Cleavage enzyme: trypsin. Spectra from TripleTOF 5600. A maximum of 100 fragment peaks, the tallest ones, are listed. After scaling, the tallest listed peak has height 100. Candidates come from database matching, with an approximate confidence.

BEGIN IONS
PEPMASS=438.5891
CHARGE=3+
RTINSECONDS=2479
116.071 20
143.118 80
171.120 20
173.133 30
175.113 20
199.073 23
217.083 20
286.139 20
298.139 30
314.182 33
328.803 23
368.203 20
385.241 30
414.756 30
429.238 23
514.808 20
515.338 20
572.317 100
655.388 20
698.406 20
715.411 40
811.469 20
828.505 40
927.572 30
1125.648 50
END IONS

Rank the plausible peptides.
GIDTVLAELRAR (firm)

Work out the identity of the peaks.
572.317 y10++
143.118 a2
1125.648 y10-H2O
828.505 y7
715.411 y6
314.182 y5-NH3++
385.241 int. TVLA
414.756 y7++
927.572 y8
698.406 y6-NH3
217.083 int. DT
286.139 b3
514.808 y9++
515.338 y4
811.469 y7-NH3

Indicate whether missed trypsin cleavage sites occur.
1, located after R10.